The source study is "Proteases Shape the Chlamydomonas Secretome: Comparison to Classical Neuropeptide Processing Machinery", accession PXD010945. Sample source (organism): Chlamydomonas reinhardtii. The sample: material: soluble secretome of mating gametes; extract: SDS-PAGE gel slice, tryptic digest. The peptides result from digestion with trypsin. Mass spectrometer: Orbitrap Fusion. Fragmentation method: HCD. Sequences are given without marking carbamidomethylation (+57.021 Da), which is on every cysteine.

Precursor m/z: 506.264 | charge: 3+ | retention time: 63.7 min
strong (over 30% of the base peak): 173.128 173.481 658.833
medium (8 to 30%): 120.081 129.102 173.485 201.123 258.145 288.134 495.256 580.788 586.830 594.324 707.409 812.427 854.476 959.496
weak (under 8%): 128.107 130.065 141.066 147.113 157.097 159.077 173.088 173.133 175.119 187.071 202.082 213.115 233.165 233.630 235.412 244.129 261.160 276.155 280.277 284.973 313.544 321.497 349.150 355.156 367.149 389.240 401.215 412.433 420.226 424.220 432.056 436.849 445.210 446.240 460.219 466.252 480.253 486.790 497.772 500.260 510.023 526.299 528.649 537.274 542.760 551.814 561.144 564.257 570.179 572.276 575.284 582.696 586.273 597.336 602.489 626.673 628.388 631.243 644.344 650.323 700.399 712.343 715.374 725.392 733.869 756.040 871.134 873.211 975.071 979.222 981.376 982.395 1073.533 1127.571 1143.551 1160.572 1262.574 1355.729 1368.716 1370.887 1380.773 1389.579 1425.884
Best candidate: SIGVSNFSQAHLEK, almost certain
Molecular formula: C66H105N19O22
Calculated mass: 1515.7682 Da
Cleavages seen: 13 of 13
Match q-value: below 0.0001
Source protein: NADP-dependent oxidoreductase domain-containing protein (CHLRE_16g692800v5, A8JBH9)
Taxon: Chlamydomonas reinhardtii
Observed mass: 1515.770 Da
Stretches of unproven order: none
Annotated peaks: 173.128 (a2), 658.833 (y12^2+), 129.102 (y1-18), 812.427 (y7), 120.081 (immonium F), 580.788 (y10^2+), 201.123 (b2), 959.496 (y8), 258.145 (b3), 1160.572 (y10), 597.336 (y5), 526.299 (y4), 147.113 (y1), 202.082 (internal SN), 650.323 (y12-17^2+), 157.097 (internal GV), 1073.533 (y9), 572.276 (y10-17^2+), 244.129 (internal GVS), 537.274 (y9^2+), 389.240 (y3), 715.374 (y13^2+), 1143.551 (y10-17), 276.155 (y2), 349.150 (internal SNF), 480.253 (y8^2+), 725.392 (y6), 500.260 (parent-18^3+)
Likely interfering peptide: GTFIVAGGYK [z=2] - 159.077 (b2), 424.220 (y4), 495.256 (y5), 594.324 (y6), 707.409 (y7), 854.476 (y8)